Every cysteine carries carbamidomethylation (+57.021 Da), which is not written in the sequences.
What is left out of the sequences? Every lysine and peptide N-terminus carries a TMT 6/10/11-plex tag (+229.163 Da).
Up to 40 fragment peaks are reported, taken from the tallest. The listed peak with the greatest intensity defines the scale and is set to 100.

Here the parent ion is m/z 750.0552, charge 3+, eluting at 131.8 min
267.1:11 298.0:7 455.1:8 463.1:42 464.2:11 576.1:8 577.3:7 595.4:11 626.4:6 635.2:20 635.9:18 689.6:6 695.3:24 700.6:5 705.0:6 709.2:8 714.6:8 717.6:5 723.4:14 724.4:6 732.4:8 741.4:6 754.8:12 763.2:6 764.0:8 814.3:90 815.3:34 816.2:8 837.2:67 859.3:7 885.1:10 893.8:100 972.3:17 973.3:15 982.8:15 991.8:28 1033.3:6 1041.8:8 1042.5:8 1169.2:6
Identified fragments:
267.1 → y(2) +TF
463.1 → y(4) +PV
723.4 → y(6) +FL
814.3 → b(6)
635.2 → b(10)^2+
763.2 → b(13)^2+ +GTV
837.2 → b(14)^2+ +F
893.8 → b(15)^2+ +L
991.8 → b(17)^2+ +PV
1041.8 → b(18)^2+ +T
754.8 → b(13)-H2O^2+ or b(13)-NH3^2+
464.2 → y(4) 13C
724.4 → y(6) 13C
815.3 → b(6) 13C
Best match: INDGGQPPMEGTVFLPVTF (prob. 90%)
Modified residues: only the fixed ones | Explained intensity: 65% | Bonds covered: 7 of 18 | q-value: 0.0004 | Source protein: Cadherin-17 (Cdh17, Q9R100) | Residues: 745-763 | Taxon: Mus musculus | Neutral mass: 2247.144 Da | Peptide ends: one end was not made by the enzyme | Order not shown by the fragments: I1-Q6, P7-E10, G11-V13, P16-V17

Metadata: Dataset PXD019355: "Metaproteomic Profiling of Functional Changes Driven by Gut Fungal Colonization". The material is from Mus musculus. Enzymatic digestion was performed using trypsin. Precursors were fragmented using CID; instrument: Orbitrap Fusion Lumos. Fragments were measured at unit resolution, so match them within 0.5 m/z.